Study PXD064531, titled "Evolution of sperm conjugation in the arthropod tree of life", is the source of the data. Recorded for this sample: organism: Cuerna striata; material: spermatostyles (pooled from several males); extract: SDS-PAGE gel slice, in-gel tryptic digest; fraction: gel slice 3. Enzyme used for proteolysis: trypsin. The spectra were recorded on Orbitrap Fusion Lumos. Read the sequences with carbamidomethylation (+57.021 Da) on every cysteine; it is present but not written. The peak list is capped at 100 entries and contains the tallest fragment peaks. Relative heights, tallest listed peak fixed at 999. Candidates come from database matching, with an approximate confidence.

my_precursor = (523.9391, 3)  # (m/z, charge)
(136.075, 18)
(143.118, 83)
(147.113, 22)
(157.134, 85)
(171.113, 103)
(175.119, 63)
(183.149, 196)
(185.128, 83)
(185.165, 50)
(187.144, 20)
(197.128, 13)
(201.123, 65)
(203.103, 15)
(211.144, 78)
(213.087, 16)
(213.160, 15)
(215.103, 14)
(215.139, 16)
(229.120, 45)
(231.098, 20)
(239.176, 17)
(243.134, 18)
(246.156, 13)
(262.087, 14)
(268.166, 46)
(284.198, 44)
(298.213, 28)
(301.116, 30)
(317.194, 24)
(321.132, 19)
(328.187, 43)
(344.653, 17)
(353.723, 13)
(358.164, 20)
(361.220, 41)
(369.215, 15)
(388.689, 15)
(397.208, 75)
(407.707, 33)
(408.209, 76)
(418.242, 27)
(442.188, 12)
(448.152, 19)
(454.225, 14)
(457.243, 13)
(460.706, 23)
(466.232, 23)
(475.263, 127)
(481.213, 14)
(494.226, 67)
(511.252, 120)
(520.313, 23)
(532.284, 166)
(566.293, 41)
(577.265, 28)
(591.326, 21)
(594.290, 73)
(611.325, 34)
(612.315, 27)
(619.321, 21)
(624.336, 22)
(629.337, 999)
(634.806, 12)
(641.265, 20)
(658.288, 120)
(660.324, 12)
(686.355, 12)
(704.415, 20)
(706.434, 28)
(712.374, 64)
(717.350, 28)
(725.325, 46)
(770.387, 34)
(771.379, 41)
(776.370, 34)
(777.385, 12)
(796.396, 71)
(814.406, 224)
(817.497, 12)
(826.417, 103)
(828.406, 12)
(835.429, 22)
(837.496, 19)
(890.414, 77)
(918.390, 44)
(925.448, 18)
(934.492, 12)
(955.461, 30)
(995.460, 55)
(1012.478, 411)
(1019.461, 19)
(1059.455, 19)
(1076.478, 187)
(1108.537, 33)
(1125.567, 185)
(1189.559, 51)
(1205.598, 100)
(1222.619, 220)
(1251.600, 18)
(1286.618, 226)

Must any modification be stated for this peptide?
Yes. To be listed: oxidation on M9.

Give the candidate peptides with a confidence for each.
GLIPLGENM[Oxidation]PGGTAAR
Confidence in the match: confident

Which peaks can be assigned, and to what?
a2 143.118, b2 171.113, y1 175.119, y2 246.156, internal PLG 268.166, b3 284.198, internal GEN 301.116, y3 317.194, y8²⁺ 388.689, internal PLGE 397.208, y4 418.242, internal GENM[Oxidation] 448.152, y5 475.263, internal PLGEN 511.252, y6 532.284, y7-H2O 611.325, y7-NH3 612.315, y7 629.337, y13-H2O²⁺ 634.806, internal PLGENM[Oxidation] 658.288, y8-CH4SO 712.374, y8 776.370, y9-CH4SO 826.417, y9 890.414, y10-CH4SO 955.461, y11-CH4SO 1012.478, y10 1019.461, y11-NH3 1059.455, y11 1076.478, y12-CH4SO 1125.567, y12 1189.559, y13-CH4SO 1222.619, y13 1286.618

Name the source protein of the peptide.
Cytosol aminopeptidase (g.22071, A0A1B6F9Z0, Cuerna arida), residues 350 to 365 (shared; other genes: 2).